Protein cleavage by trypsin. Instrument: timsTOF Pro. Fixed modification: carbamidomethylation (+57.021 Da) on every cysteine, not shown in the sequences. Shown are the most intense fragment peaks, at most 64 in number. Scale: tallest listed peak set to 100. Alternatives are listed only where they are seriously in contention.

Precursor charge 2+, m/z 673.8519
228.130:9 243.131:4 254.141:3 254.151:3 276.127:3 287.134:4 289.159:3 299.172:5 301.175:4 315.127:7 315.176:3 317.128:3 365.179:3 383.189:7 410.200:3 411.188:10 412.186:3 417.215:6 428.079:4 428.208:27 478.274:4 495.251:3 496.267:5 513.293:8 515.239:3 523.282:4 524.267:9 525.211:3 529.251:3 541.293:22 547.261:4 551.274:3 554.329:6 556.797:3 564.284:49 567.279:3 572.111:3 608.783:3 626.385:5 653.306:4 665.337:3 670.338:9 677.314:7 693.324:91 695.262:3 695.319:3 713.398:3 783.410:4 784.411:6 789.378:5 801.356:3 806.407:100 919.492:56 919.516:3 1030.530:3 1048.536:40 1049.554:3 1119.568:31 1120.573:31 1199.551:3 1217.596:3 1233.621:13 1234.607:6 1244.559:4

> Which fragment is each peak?
- y2 +NR, 289.16
- y3 +Q, 417.22
- y4 +F, 564.28
- y5 +E, 693.32
- y6 +L, 806.41
- y7 +L, 919.49
- y8 +E, 1048.54
- y9 +A, 1119.57
- y10 +N, 1233.62
- b2 +IN, 228.13
- b3 +A, 299.17
- b4 +E, 428.21
- b5 +L, 541.29
- b7 +LE, 783.41
- y4-17, 547.26
- y6-17, 789.38
- y8-18, 1030.53
- y9-18^2, 551.27
- b4-18, 410.20
- b4-17, 411.19
- b5-18, 523.28
- b5-17, 524.27
- precursor-17^2, 665.34
- int. EL, 243.13
- int. NAE, 315.13
- y9 iso1, 1120.57

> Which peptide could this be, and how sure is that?
* INAELLEFQNR | 99%

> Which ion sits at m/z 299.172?
The peak at m/z 299.172 belongs to b3, i.e. the first 3 residues (INA), charge 1+.

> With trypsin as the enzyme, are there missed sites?
None were missed.

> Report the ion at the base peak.
m/z 806.407: y6, the last 6 residues (LEFQNR), charge 1+.

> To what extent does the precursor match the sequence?
Against the calculated m/z of 673.8568, the error is -7.2 ppm.